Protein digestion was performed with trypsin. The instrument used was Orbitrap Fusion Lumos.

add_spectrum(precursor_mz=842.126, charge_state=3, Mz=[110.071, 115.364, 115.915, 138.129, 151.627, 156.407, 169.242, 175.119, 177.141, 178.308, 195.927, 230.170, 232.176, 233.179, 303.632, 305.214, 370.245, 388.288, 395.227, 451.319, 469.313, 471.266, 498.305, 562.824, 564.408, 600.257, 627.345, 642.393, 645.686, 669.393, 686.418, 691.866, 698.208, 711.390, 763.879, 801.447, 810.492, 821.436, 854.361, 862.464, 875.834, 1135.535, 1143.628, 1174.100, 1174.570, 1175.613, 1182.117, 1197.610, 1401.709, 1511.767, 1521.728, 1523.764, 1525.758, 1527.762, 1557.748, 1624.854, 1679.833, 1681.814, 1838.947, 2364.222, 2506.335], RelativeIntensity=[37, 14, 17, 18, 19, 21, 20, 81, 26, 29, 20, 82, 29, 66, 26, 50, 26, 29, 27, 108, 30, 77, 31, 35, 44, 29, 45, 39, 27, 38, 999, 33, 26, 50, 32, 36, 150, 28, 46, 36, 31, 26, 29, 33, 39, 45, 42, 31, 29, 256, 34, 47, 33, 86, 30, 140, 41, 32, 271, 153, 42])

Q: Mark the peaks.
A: 175.119 -> y1; 686.418 -> y6; 801.447 -> y7; 498.305 -> b3^2; 562.824 -> b4^2; 627.345 -> b5^2; 691.866 -> b6^2; 1511.767 -> b7; 1624.854 -> b8; 862.464 -> b9^2; 1838.947 -> b10; 669.393 -> y6-17; 305.214 -> tag ion

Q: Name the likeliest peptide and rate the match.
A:
#1 (+304.21)-K(+304.21)EEEEEELVDPLTTVR (prob. 0.99)

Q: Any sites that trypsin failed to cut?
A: Missed after K1; count 1.

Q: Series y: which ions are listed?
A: y1, y6 and y7.

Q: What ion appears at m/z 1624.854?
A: Ion b8 is the peak at m/z 1624.854: the first 8 residues (KEEEEEEL), charge 1+.